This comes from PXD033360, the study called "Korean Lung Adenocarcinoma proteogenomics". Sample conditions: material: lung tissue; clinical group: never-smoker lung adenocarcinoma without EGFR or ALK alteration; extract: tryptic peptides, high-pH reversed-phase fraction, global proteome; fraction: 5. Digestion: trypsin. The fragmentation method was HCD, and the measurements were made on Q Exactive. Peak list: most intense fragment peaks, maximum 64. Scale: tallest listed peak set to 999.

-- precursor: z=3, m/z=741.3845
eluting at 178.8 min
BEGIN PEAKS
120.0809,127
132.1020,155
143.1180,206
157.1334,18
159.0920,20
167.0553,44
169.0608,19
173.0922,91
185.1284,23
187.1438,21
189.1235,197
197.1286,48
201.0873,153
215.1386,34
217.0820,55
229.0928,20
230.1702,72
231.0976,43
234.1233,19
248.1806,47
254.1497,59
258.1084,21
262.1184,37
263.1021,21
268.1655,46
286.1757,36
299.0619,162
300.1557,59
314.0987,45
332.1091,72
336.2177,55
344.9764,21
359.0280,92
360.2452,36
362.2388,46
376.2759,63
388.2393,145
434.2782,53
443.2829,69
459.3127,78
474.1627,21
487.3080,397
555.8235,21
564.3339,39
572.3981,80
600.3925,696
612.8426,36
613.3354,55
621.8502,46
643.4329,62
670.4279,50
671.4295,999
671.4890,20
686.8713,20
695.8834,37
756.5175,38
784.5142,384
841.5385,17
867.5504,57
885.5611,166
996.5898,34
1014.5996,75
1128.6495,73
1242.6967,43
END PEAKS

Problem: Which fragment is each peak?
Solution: {"b5": 671.4295, "b4": 600.3925, "b3": 487.3080, "b6": 784.5142, "y2": 189.1235, "b7": 885.5611, "y1": 132.1020, "internal AE": 201.0873, "b2": 388.2393, "F immonium": 120.0809, "internal AE-CO": 173.0922, "a4": 572.3981, "a3": 459.3127, "b8": 1014.5996, "b9": 1128.6495, "internal DDT": 332.1091, "intact tag": 230.1702, "a5": 643.4329, "y3-H2O": 300.1557, "b7-H2O": 867.5504, "internal DT": 217.0820, "internal LT-H2O": 197.1286, "internal ALT-H2O": 268.1655, "internal DDT-H2O": 314.0987, "internal TE": 231.0976, "b10": 1242.6967, "a6": 756.5175, "internal NF": 262.1184, "internal ALT": 286.1757, "a2": 360.2452, "b8-H2O": 996.5898, "internal LT": 215.1386, "internal LA": 185.1284, "internal LT-CO": 187.1438, "internal FD": 263.1021, "internal AEG": 258.1084, "internal NN": 229.0928, "internal NF-CO": 234.1233, "internal LA-CO": 157.1334}

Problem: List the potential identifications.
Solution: (+229.16)-GTVLALTENNFDDTIAEGI
Estimated confidence: firm, 99%
Close rivals: none

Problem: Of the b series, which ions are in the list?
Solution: b2, b3, b4, b5, b6, b7, b8, b9 and b10.